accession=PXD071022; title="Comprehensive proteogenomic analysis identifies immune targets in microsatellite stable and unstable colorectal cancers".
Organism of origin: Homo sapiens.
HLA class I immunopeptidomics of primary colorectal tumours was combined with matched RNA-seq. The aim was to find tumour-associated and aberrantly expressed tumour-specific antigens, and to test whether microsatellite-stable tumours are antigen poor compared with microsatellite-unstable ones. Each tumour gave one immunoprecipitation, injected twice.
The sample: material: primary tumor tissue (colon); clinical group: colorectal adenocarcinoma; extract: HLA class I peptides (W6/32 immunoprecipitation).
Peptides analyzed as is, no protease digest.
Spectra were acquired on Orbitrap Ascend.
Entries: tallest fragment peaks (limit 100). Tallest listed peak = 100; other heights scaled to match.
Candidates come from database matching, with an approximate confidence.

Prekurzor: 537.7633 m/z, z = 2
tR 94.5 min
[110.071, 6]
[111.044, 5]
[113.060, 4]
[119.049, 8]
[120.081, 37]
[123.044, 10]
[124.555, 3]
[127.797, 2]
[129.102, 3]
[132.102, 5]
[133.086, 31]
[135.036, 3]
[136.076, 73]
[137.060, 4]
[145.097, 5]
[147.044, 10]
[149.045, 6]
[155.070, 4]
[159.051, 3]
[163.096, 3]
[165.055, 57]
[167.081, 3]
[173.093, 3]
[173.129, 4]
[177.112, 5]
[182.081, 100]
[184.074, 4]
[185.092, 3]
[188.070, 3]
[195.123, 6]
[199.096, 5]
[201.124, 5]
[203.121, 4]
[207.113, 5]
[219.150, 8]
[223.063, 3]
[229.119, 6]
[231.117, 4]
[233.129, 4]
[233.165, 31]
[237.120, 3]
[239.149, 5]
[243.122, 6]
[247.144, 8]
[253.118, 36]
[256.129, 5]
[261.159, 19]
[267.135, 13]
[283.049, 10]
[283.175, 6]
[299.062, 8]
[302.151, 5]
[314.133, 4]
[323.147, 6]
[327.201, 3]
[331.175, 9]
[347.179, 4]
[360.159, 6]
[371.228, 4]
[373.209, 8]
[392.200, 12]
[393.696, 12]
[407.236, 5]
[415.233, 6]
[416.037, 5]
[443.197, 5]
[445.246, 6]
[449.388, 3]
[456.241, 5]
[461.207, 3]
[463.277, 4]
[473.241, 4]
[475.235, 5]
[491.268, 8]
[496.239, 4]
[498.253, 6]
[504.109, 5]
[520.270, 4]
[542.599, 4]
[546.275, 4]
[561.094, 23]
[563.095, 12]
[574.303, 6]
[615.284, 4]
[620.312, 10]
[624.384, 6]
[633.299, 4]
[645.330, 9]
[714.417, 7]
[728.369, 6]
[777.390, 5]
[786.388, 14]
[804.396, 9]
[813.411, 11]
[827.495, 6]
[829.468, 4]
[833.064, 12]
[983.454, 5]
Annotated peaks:
182.081	y(1) +Y
253.118	y(2) +A
261.159	b(2) +FL
392.200	b(3) +M
491.268	b(4) +V
620.312	b(5) +E
804.396	b(7)-H2O
233.165	a(2)
463.277	a(4)
360.159	internal-MVE
461.207	internal-MVET
473.241	internal-LMVE
120.081	imm. F
136.076	imm. Y
Top hit: FLMVETTAY - 99%
Elemental formula: C50H75N9O15S
Error: +1.6 ppm
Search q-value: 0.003
Protein's organism: Homo sapiens
Neutral mass: 1073.512 Da
Order taken from the database: F1-L2